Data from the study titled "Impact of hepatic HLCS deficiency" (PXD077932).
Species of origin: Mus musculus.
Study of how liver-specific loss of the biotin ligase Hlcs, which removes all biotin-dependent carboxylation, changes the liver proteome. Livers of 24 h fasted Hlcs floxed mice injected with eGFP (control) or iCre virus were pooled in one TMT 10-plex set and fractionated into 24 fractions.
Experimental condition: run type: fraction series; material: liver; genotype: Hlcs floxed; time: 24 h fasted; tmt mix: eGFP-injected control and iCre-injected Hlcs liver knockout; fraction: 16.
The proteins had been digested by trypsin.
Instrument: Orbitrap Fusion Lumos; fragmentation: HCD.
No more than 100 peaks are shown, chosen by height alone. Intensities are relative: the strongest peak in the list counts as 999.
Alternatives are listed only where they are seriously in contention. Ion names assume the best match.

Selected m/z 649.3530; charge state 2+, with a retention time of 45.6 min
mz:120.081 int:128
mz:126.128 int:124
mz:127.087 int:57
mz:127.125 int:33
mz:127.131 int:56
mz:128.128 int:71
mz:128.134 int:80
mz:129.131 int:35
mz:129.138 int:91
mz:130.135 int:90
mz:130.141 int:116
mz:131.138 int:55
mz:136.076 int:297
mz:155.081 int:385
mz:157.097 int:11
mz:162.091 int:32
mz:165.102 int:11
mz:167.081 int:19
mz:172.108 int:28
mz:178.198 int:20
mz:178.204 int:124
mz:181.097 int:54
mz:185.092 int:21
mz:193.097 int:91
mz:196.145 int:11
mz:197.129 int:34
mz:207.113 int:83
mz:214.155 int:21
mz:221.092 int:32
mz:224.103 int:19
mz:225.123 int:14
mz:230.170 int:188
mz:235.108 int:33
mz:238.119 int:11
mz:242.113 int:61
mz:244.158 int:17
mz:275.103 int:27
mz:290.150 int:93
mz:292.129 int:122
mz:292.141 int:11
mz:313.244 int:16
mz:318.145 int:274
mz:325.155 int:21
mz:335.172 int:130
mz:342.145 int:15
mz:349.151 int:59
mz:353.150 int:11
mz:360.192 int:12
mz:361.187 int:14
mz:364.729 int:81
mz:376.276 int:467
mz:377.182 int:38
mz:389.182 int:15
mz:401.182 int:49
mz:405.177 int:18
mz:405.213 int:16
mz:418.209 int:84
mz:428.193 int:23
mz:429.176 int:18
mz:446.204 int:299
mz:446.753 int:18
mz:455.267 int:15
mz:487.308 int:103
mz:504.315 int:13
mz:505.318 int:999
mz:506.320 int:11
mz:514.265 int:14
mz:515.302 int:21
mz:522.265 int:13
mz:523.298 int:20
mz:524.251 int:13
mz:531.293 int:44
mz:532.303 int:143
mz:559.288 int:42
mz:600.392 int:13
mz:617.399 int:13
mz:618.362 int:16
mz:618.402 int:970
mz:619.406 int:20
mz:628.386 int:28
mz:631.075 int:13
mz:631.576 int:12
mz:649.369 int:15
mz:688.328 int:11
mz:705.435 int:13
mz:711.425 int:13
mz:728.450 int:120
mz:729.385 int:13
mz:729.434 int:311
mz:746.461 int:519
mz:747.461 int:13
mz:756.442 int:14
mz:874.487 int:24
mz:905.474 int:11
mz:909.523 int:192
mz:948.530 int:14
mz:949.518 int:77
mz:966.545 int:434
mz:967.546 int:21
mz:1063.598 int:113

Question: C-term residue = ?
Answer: That is lysine (K).

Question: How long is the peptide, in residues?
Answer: It contains 9 residues.

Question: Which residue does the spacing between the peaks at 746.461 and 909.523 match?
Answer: With a residue mass of 163.063, tyrosine (Y) matches the gap of 163.062.

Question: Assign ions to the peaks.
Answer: {"376.276": "y1", "505.318": "y2", "618.402": "y3", "746.461": "y4", "909.523": "y5", "455.267": "y5(2+)", "966.545": "y6", "1063.598": "y7", "532.303": "y7(2+)", "235.108": "b2", "389.182": "b4", "487.308": "y2-H2O", "600.392": "y3-H2O", "728.450": "y4-H2O", "729.434": "y4-NH3", "364.729": "y4-H2O(2+)", "446.753": "y5-NH3(2+)", "948.530": "y6-H2O", "949.518": "y6-NH3", "523.298": "y7-H2O(2+)", "207.113": "a2", "361.187": "a4", "127.087": "int PG-CO", "155.081": "int PG", "157.097": "int SP-CO", "167.081": "int SP-H2O", "185.092": "int SP", "193.097": "int GY-CO", "221.092": "int GY", "224.103": "int SPG-H2O", "242.113": "int SPG", "292.129": "int YQ", "318.145": "int PGY", "349.151": "int GYQ", "405.177": "int SPGY", "405.213": "int YQI", "446.204": "int PGYQ", "559.288": "int PGYQI", "688.328": "int PGYQIE", "120.081": "Imm-F", "136.076": "Imm-Y", "230.170": "tag ion", "126.128": "tag reporter", "127.125": "tag reporter", "127.131": "tag reporter", "128.128": "tag reporter", "128.134": "tag reporter", "129.131": "tag reporter", "129.138": "tag reporter", "130.135": "tag reporter", "130.141": "tag reporter", "131.138": "tag reporter", "506.320": "y2 iso1", "619.406": "y3 iso1", "747.461": "y4 iso1", "967.546": "y6 iso1"}

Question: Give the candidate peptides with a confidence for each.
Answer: FSPGYQIEK[+229.1629]
Est. probability: 0.99

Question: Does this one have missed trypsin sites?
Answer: No missed sites.

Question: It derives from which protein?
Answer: UDP-glucuronosyltransferase 2B17 (Ugt2b17, P17717), residues 175 to 183; the same sequence is also encoded elsewhere (other genes: 2).

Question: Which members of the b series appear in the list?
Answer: b2 and b4.